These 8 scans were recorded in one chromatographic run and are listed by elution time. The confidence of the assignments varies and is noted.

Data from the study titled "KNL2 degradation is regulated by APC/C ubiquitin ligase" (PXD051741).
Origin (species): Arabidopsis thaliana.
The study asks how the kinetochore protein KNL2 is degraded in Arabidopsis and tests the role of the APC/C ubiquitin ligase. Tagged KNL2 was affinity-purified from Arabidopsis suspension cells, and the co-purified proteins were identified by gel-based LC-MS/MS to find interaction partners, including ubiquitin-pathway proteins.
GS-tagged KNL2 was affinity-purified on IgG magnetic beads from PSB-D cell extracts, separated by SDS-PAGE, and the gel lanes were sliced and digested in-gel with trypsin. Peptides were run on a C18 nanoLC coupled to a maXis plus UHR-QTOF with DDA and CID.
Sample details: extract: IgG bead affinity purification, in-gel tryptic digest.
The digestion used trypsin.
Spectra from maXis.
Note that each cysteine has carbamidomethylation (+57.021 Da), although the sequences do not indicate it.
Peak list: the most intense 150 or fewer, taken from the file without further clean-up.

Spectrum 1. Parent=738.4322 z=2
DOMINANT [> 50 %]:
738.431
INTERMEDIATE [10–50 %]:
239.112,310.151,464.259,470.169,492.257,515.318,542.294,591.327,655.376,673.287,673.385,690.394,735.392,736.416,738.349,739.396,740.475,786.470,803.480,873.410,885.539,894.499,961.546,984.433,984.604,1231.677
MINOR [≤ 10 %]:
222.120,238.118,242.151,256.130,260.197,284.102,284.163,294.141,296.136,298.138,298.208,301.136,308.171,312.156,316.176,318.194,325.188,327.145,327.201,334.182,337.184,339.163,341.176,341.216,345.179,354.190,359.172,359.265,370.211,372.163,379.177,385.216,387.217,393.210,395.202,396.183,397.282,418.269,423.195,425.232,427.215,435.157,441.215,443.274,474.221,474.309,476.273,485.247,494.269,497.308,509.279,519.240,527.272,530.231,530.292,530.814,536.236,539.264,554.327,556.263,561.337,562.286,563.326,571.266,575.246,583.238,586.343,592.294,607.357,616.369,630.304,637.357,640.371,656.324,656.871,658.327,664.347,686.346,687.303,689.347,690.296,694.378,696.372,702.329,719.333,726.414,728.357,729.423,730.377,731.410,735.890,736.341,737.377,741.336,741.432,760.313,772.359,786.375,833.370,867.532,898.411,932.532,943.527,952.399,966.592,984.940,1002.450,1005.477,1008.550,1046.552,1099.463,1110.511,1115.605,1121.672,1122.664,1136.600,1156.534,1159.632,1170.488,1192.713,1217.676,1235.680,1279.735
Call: PVSAHVVIGTPGTLK
Confidence: 0.99
Calculated monoisotopic mass: 1474.8508 Da
Precursor error: -0.6 ppm
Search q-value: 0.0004
Fragment ions: prec++ 738.431; y9 885.539; y5 515.318; b5 492.257; y10 984.604; y8 786.470; b6 591.327; y7 673.385; b7 690.394; a5 464.259; b8 803.480; b10 961.546; y7-H2O 655.376; y11++ 561.337; y13++ 640.371; prec-H2O++ 729.423; y11 1121.672; a6 563.326; y13 1279.735; internal-GTP 256.130; y5-H2O 497.308; internal-VSAH 395.202; internal-SAH 296.136; y9-H2O 867.532; b10-H2O 943.527; y12 1192.713; y2 260.197; b3 284.163; b4-H2O 337.184; internal-AHV 308.171; y9++ 443.274; internal-GTP-H2O 238.118; y4 418.269; y10-H2O 966.592; y6 616.369

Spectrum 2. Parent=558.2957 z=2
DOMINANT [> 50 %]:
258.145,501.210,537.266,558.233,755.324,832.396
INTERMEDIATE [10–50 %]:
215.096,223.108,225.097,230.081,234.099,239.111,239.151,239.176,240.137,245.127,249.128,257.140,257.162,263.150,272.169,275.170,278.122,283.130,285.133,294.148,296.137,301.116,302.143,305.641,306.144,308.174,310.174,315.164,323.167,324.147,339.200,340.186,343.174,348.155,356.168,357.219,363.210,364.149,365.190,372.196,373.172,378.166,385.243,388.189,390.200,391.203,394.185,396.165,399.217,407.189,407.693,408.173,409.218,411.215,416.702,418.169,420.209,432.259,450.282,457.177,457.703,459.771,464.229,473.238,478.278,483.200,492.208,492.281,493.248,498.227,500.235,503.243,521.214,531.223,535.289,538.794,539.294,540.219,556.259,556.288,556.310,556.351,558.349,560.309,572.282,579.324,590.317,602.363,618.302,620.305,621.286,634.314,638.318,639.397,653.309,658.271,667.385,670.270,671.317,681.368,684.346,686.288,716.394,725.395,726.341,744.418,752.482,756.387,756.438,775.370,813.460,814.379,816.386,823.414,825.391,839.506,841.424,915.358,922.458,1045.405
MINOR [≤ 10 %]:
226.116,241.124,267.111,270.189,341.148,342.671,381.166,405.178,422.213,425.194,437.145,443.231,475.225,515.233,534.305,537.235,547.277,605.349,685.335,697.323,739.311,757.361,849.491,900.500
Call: GLIGHTFDQK
Confidence: 0.99
Calculated monoisotopic mass: 1114.5771 Da
Precursor error: -0.2 ppm
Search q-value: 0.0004
Fragment ions: y2-NH3 258.145; y7 832.396; y4 537.266; internal-HTFD 501.210; y2-H2O 257.162; y5 638.318; a5 450.282; y2 275.170; b8 841.424; b5 478.278; y7-H2O 814.379; b6 579.324; y6++ 388.189; internal-GHT 296.137; internal-IGH 308.174; y7++ 416.702; y3 390.200; internal-IGHT 409.218; y3-NH3 373.172; internal-TFD 364.149; b8-H2O 823.414; y6 775.370; y8++ 473.238; y7-H2O++ 407.693; y5-H2O 620.305; y8-H2O++ 464.229; y5-NH3 621.286; internal-TFDQ 492.208; y6-H2O 757.361

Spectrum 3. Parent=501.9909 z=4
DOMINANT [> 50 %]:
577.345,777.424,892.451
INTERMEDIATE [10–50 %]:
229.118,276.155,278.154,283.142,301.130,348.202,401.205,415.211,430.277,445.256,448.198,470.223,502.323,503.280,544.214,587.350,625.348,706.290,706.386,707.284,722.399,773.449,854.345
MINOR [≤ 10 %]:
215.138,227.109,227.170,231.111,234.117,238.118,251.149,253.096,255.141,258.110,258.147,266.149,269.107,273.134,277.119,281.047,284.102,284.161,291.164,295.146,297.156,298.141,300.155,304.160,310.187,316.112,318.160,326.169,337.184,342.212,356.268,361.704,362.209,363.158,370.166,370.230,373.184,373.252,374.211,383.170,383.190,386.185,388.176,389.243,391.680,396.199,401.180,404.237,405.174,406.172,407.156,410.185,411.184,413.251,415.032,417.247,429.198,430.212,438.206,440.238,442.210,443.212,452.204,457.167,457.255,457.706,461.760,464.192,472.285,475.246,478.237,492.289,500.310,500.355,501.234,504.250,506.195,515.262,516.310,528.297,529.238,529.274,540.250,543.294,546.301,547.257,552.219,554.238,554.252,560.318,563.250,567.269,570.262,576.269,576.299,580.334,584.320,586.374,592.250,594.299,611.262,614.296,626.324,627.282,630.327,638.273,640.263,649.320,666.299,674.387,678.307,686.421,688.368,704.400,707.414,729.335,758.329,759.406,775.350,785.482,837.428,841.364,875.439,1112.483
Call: GPQFFYHYQDPPLHMK
Confidence: 0.90
Calculated monoisotopic mass: 2003.9352 Da
Precursor error: -0.4 ppm
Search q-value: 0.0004
Fragment ions: y6 722.399; y3 415.211; y5 625.348; y2 278.154; b3 283.142; y7 837.428; a3 255.141; y6++ 361.704; y4 528.297; b4 430.212; y6++ 13C 362.209

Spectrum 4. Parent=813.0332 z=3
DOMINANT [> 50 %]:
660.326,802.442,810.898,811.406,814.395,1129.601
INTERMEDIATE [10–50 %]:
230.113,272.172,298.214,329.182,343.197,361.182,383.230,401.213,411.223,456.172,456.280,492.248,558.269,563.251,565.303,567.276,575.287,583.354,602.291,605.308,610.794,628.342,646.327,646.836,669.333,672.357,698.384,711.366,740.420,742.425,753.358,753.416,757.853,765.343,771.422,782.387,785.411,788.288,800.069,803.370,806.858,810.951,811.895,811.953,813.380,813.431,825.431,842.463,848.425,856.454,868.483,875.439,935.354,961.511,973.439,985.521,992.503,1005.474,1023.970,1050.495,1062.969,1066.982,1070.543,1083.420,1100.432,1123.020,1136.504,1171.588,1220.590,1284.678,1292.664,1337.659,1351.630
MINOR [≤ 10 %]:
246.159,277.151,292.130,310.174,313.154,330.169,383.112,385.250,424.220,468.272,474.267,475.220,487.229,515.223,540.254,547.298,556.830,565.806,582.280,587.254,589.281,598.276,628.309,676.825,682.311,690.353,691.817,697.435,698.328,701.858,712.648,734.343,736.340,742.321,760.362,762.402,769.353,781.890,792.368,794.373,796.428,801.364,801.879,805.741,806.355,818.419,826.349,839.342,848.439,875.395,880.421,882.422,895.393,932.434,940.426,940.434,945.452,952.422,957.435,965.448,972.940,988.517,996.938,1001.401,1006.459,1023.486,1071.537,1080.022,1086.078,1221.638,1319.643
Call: FHQHLVSNSTSVPEDNSMNFF
Confidence: 0.90
Calculated monoisotopic mass: 2436.0805 Da
Precursor error: -1.1 ppm
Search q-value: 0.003
From protein: Kinetochore protein NDC80 homolog (NDC80, Q9M1G5)
Organism: Arabidopsis thaliana
Fragment ions: b12-H2O++ 660.326; b12 1337.659; b19++ 1062.969; y9 1100.432; b11-H2O++ 610.794; b12++ 669.333; b14++ 782.387; y9-NH3 1083.420; b11-H2O 1220.590; b10-H2O++ 567.276; b20++ 1136.504; b6 762.402; y2 313.154; b12-H2O 1319.643; b17++ 940.434; b18-H2O++ 996.938

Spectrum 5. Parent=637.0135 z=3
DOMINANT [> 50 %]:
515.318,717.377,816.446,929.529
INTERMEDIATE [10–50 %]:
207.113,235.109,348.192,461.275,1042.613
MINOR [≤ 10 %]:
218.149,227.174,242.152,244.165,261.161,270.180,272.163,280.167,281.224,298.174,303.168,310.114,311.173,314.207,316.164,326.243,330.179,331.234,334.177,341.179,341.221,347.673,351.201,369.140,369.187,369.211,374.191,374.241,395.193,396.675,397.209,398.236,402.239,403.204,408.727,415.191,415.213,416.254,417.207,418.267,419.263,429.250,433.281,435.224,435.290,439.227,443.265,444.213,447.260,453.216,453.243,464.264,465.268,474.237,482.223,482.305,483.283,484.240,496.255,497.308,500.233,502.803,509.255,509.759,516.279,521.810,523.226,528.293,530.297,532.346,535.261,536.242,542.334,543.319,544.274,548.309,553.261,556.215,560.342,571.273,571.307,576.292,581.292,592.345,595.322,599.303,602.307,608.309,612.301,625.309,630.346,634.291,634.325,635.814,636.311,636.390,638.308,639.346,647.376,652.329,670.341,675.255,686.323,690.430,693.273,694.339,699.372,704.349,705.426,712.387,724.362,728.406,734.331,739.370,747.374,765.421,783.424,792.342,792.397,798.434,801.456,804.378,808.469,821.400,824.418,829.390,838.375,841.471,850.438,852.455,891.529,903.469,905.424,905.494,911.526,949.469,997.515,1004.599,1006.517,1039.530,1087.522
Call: none found

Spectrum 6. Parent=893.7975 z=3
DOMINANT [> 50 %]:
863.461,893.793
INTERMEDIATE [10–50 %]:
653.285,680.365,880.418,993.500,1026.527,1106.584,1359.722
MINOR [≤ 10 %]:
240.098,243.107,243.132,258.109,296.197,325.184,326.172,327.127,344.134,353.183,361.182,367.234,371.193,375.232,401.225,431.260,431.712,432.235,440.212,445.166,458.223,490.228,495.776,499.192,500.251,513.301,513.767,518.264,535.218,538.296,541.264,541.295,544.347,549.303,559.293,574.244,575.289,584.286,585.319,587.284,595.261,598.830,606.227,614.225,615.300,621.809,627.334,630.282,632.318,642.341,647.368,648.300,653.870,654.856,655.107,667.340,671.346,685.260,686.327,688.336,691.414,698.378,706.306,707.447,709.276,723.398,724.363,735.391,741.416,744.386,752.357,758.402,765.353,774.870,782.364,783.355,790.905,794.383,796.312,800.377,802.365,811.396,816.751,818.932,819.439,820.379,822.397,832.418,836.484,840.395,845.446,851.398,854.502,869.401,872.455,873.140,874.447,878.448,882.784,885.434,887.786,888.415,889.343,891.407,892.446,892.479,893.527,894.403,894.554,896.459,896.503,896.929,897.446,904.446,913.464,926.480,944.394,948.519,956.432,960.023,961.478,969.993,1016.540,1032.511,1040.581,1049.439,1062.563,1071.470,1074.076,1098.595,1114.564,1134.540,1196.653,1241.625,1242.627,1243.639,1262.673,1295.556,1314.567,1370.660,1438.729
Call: LTVQAEVLN(deam)GAVLEQSYPVEYTVR
Confidence: 0.95
Calculated monoisotopic mass: 2678.3803 Da
Precursor error: -3.6 ppm
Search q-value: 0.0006
Fragment ions: y7 863.461; y7++ 432.235; b8-H2O 836.484; b8 854.502; b12 1196.653; y16++ 913.464; b6 642.341; y4 538.296; internal-LEQ-H2O 353.183; internal-LEQ 371.193; b7-H2O 723.398; y5 667.340; y11 1370.660; b7 741.416; prec-H2O+++ 887.786; y8++ 513.767; b5 513.301; y3 375.232; internal-LEQS 458.223; y17++ 969.993; y7-H2O 845.446; y16-H2O++ 904.446; b3-H2O 296.197; y10 13C2 1243.639; y10 13C 1242.627; y10 1241.625; internal-PVE 326.172; y17-NH3++ 961.478

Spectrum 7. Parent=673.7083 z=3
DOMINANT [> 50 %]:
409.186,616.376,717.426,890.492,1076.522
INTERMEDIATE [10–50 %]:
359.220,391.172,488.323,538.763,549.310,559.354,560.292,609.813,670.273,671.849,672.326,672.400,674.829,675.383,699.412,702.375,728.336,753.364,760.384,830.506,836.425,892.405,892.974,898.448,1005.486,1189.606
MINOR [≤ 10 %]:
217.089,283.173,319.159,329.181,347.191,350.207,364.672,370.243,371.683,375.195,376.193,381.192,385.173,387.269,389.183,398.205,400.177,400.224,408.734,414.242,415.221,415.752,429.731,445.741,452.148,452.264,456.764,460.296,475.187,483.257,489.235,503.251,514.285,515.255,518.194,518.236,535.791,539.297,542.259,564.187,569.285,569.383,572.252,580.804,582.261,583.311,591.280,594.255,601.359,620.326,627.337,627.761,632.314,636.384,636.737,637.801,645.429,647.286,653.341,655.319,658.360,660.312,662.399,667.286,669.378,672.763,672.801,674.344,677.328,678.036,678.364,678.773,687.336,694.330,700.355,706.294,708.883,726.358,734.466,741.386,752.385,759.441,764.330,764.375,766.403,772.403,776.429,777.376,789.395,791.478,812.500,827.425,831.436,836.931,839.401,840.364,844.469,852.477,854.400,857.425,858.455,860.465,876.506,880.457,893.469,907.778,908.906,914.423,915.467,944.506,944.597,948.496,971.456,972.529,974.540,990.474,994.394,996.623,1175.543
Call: no reliable match

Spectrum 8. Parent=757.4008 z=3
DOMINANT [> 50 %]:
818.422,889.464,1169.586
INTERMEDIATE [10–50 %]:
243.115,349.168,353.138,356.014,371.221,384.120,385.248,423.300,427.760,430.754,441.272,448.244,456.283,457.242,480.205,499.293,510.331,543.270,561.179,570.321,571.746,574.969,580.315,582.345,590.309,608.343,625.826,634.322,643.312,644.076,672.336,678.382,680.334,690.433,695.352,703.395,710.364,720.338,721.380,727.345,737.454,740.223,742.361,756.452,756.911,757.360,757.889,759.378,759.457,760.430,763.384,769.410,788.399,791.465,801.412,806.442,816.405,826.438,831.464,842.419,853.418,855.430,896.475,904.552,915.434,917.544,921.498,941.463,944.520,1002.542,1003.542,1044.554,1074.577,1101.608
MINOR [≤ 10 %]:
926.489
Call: VLDSNVNQALDVLADILQN(deam)SK
Confidence: 0.85
Calculated monoisotopic mass: 2269.1802 Da
Precursor error: +0.2 ppm
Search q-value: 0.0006
Fragment ions: y8 889.464; y7 818.422; b11 1169.586; y6 703.395; y5 590.309; y10 1101.608; y3 349.168; b9 941.463; y9 1002.542; internal-LDVL 441.272; b7 742.361